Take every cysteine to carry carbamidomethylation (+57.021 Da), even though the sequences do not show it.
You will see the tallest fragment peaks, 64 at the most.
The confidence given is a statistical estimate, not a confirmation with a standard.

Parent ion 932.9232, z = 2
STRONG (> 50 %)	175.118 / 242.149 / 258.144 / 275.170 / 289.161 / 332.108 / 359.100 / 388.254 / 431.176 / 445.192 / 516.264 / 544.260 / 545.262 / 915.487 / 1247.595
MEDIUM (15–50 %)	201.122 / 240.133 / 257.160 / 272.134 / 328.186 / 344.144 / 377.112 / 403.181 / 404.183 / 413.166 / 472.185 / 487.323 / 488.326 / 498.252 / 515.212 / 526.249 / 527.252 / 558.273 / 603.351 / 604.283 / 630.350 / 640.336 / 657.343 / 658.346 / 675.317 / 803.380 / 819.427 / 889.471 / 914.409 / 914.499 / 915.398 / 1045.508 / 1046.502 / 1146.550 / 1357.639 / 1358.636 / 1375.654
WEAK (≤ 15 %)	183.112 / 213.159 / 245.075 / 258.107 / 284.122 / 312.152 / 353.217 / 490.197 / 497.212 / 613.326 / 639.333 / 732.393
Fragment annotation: {"175.118": "y1 +R", "289.161": "y2 +N", "604.283": "y4 +WE", "675.317": "y5 +A", "803.380": "y6 +Q", "1045.508": "y8 +IE", "1146.550": "y9 +T", "1247.595": "y10 +T", "1375.654": "y11 +Q", "377.112": "b3 +[Formyl]-M[Oxidation]NS", "490.197": "b4 +L", "272.134": "y2-17", "914.409": "y7-18", "915.398": "y7-17", "1357.639": "y11-18", "1358.636": "y11-17", "359.100": "b3-18", "472.185": "b4-18", "1046.502": "y8 iso1"}
Putative peptide: [Formyl]-M[Oxidation]NSLQTTIEQAWENR, high, 90%
Mods: formylation on the N-terminus and oxidation on M1 | Formula: C77H121N23O29S | Monoisotopic mass: 1863.8421 Da | Error: -5.5 ppm | Bond coverage: 10 of 14 | From protein: 2,3,4,5-tetrahydropyridine-2,6-dicarboxylate N-succinyltransferase (Fjoh_2524, A5FGW7) | Order not fixed by the main ion series: M1-S3, I8-E9, W12-E13

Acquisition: Origin (species): Flavobacterium johnsoniae UW101. Experimental condition: strain: UW101; material: soluble fraction; extract: SDS-PAGE gel bands, trypsin digest. Proteins were proteolysed with trypsin. The measurements were made on Orbitrap Fusion Lumos.